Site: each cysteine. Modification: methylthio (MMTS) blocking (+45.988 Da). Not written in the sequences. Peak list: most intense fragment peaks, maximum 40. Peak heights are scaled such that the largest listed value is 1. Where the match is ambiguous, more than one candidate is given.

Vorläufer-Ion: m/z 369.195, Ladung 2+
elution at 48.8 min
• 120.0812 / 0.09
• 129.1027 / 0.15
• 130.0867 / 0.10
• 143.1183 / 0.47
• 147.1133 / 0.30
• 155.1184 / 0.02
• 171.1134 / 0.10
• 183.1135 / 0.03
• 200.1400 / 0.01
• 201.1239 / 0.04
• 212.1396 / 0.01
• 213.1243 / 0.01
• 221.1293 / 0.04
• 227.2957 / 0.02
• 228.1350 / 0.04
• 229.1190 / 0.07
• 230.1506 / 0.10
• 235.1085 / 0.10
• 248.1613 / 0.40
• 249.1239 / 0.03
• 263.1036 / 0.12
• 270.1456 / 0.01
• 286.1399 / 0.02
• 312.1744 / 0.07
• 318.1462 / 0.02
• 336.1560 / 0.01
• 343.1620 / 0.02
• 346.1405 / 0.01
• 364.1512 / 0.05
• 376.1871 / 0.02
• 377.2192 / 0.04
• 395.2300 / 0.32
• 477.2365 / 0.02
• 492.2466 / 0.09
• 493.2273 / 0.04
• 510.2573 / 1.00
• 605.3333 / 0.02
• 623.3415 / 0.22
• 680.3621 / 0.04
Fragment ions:
y(1) +K 147.1133
y(2) +T 248.1613
y(3) +F 395.2300
y(4) +D 510.2573
y(5) +L 623.3415
y(5)²⁺ 312.1744
y(6) +G 680.3621
b(3) +GGL 228.1350
b(4) +D 343.1620
y(1)-H2O 129.1027
y(1)-NH3 130.0867
y(2)-H2O 230.1506
y(3)-H2O 377.2192
y(4)-H2O 492.2466
y(4)-NH3 493.2273
y(5)-H2O 605.3333
a(3) 200.1400
int. GL-CO 143.1183
int. GL 171.1134
int. LD-CO 201.1239
int. FT-CO 221.1293
int. LD 229.1190
int. DF-CO 235.1085
int. FT 249.1239
int. DF 263.1036
int. GLD 286.1399
int. DFT-H2O 346.1405
int. DFT 364.1512
int. LDF 376.1871
int. LDFT 477.2365
F immonium 120.0812
Hits: {"GGLDFTK": "high, 99%"}
PTMs: none; Chemical formula: C33H52N8O11; Calculated mass: 736.3756 Da; Explained intensity: 97%; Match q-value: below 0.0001; Precursor neutral mass: 736.375 Da

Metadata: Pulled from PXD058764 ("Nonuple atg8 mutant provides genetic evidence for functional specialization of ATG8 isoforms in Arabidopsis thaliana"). Species sampled: Arabidopsis thaliana. The sample: strain: Col-0; material: seedlings, 7-day-old; extract: streptavidin pull-down of biotinylated proteins, on-bead trypsin digest. Proteolytic enzyme: trypsin. Fragmentation by HCD; spectra measured on Orbitrap Exploris 480.